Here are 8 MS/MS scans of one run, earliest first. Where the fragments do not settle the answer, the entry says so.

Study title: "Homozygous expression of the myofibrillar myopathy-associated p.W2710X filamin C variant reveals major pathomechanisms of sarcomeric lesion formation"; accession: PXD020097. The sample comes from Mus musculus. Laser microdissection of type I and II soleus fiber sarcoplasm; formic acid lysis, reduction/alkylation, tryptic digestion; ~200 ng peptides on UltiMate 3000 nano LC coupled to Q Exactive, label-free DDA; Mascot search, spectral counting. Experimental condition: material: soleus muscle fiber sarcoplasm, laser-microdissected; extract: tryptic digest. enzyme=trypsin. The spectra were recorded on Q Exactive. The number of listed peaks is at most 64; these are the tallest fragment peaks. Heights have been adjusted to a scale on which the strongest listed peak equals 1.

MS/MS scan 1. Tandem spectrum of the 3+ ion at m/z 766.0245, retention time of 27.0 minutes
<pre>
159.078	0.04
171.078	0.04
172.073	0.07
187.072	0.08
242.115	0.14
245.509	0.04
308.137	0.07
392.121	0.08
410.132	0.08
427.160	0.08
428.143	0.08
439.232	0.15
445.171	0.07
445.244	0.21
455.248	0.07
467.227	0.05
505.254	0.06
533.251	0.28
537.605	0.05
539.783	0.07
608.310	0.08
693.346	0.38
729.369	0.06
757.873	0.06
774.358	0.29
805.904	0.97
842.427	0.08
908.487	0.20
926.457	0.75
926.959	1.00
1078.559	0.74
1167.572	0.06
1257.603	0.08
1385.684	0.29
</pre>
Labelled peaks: {"445.244": "y5", "908.487": "y10", "1078.559": "y12 +P(ox)G", "539.783": "y12^2", "608.310": "y13^2 +H", "1385.684": "y15 +P(ox)G", "693.346": "y15^2", "805.904": "y18^2 +PGA", "926.457": "y21^2 +P(ox)GA", "187.072": "b2 +GE", "445.171": "b5 +NGS", "427.160": "b5-18", "428.143": "b5-17", "159.078": "a2", "171.078": "P(ox)G internal", "172.073": "NG internal", "242.115": "P(ox)GA internal", "308.137": "P(ox)GH internal", "467.227": "P(ox)GAPGA internal", "533.251": "PGAP(ox)GH internal", "926.959": "y21^2 iso1"}
Proposed peptides:
1. GENGSP(ox)GAPGAP(ox)GHP(ox)GPP(ox)GPVGPSGK (35%)

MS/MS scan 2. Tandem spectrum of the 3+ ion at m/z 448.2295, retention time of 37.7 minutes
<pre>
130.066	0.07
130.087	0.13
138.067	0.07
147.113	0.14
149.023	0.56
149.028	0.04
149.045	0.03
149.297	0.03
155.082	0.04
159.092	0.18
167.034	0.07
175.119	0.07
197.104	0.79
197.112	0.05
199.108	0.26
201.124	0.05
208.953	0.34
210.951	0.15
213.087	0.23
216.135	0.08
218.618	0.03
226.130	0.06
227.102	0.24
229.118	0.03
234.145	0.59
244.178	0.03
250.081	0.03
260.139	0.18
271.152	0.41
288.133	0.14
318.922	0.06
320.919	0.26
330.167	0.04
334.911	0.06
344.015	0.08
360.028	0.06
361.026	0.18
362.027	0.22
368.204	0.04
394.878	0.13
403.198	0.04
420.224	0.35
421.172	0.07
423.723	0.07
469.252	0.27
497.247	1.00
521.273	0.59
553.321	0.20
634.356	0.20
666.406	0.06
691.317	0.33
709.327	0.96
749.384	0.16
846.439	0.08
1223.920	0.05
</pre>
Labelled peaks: {"147.113": "y1 +K", "234.145": "y2 +S", "420.224": "y3 +W", "521.273": "y4 +T", "634.356": "y5 +I", "749.384": "y6 +D", "846.439": "y7 +P", "423.723": "y7^2", "271.152": "b2 +(cam)-GR", "368.204": "b3 +P", "497.247": "b4 +E", "709.327": "b6 +PD", "130.087": "y1-17", "216.135": "y2-18", "403.198": "y3-17", "691.317": "b6-18", "469.252": "a4", "199.108": "PE-28 internal", "201.124": "DI-28 internal", "213.087": "PD internal", "227.102": "PE internal", "229.118": "DI internal", "260.139": "TW-28 internal", "288.133": "TW internal", "330.167": "DIT internal", "159.092": "imm. W"}
Proposed peptides:
1. (cam)-GRPEPDITWSK (75%)

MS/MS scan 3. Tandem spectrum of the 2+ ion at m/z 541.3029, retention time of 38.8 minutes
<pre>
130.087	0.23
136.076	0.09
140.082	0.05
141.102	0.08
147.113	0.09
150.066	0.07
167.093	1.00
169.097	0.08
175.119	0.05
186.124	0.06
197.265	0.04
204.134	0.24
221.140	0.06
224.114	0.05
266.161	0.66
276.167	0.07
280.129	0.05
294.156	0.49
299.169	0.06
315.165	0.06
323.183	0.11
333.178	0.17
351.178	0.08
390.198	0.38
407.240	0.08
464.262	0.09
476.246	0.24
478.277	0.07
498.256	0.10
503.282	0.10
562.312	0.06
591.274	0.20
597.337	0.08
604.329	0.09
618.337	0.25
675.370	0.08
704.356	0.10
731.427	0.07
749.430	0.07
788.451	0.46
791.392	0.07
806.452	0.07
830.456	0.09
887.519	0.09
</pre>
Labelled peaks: {"147.113": "y1 +K", "204.134": "y2 +G", "333.178": "y3 +E", "731.427": "y7", "788.451": "y8 +G", "887.519": "y9 +V", "294.156": "b2 +H(cam)V", "351.178": "b3 +G", "749.430": "b7", "130.087": "y1-17", "186.124": "y2-18", "315.165": "y3-18", "167.093": "a1", "266.161": "a2", "323.183": "a3"}
Proposed peptides:
1. H(cam)VGVISVEGK (45%)
2. (cam)-HVGVISVEGK (40%)
Localization is not certain.
Protein: Kelch-like protein 8 (Klhl8, P59280); Residues: 367-376

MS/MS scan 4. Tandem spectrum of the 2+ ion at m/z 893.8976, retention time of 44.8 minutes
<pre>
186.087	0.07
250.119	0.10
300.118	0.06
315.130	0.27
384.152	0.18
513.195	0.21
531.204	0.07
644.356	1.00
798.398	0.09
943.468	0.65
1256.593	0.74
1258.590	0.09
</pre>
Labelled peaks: {"644.356": "y5", "943.468": "y8 +PSD", "1256.593": "y11 +PSE", "186.087": "b2 +(cam)-AG", "315.130": "b3 +E", "531.204": "b5 +SE", "384.152": "b4-18", "513.195": "b5-18", "300.118": "PSD internal"}
Proposed peptides:
1. (cam)-AGESEPSEPSDPVLC(cam)R (40%)

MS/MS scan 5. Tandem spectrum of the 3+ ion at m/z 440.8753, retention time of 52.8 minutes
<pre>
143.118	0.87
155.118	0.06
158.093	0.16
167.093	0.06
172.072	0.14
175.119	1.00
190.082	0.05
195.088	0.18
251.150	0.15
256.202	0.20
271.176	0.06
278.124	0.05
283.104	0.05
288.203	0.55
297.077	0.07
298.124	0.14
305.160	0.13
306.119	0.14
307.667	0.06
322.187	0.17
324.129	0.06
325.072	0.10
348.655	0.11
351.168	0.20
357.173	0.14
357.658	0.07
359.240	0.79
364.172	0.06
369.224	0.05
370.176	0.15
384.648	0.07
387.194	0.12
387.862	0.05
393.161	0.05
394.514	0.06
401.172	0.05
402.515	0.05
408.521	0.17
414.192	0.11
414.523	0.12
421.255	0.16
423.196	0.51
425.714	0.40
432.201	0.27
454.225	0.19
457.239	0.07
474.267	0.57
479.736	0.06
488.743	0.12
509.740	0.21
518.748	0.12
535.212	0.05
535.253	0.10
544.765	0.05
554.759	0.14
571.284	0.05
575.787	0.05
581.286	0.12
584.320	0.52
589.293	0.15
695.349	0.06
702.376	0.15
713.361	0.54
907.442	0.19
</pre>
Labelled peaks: -
Proposed peptides: unassigned

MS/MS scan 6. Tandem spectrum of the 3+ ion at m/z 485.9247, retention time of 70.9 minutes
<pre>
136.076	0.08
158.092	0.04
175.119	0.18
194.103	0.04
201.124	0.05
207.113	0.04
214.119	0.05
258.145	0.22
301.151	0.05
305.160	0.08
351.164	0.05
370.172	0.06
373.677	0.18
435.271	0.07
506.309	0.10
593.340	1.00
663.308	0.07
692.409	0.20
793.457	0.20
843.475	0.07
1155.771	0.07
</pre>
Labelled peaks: {"175.119": "y1 +R", "435.271": "y3 +LF", "506.309": "y4 +A", "593.340": "y5 +S", "692.409": "y6 +V", "793.457": "y7 +T", "214.119": "b2 +(fo)-KG", "301.151": "b3 +S", "663.308": "b6 +SFQ", "158.092": "y1-17", "305.160": "y2-17", "370.172": "b4-18", "373.677": "b7-18^2", "201.124": "TV internal", "258.145": "VSA internal"}
Proposed peptides:
1. (fo)-KGSSFQTVSALFR (75%)
2. K(fo)GSSFQTVSALFR (15%)
Localization is not certain.

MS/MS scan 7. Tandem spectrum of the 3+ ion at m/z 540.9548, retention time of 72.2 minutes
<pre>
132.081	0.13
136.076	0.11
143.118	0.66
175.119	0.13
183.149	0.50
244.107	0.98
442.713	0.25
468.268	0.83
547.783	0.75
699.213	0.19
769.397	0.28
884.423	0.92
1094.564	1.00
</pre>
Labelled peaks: {"175.119": "y1 +R", "468.268": "y3 +H(cam)V", "769.397": "y6 +SVD", "884.423": "y7 +D", "442.713": "y7^2", "1094.564": "y9 +PL", "547.783": "y9^2", "143.118": "a2", "244.107": "GW internal"}
Proposed peptides:
1. GIGWIPLDSVDH(cam)VR (40%)

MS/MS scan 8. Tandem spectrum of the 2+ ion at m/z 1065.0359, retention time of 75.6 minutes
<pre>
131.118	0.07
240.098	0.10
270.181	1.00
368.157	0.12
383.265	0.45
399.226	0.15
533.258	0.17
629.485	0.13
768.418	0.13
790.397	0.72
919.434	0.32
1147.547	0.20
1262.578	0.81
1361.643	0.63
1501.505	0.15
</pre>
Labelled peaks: {"533.258": "y4", "790.397": "y7 +GSL", "919.434": "y8 +E", "1147.547": "y10 +DL", "1262.578": "y11 +D", "1361.643": "y12 +V", "270.181": "b2 +IK(fo)", "383.265": "b3 +L", "768.418": "b6 +EQQ", "399.226": "K(fo)LE internal"}
Proposed peptides:
1. IK(fo)LEQQVDDLEGSLEQEK (35%)